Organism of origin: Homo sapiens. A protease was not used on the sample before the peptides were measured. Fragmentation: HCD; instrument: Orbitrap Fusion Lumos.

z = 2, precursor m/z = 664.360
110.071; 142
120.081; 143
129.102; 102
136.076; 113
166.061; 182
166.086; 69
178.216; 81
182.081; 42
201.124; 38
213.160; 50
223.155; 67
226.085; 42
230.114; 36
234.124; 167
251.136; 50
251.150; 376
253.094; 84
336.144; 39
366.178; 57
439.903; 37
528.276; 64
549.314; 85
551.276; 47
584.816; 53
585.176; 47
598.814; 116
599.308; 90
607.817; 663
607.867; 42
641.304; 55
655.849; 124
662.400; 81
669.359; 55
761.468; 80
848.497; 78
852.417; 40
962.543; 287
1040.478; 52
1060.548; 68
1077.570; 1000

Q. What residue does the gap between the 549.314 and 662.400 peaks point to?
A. Gap 113.086: leucine or isoleucine (L/I), residue mass 113.084.

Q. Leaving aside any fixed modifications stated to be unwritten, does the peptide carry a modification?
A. No modification to report.

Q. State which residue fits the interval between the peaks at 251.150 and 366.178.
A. Observed 115.028, residue mass 115.027, matched to aspartate (D).

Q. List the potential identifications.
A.
  IHDNSVLRNFL (confidence 99%)

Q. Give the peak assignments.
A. 549.314 is y4, 662.400 is y5, 761.468 is y6, 848.497 is y7, 962.543 is y8, 1077.570 is y9, 607.817 is y10²⁺, 251.150 is b2, 366.178 is b3, 598.814 is b10²⁺, 1060.548 is y9-NH3, 599.308 is y10-NH3²⁺, 223.155 is a2, 655.849 is precursor-NH3²⁺, 213.160 is int(VL), 253.094 is int(HD), 110.071 is imm. H, 120.081 is imm. F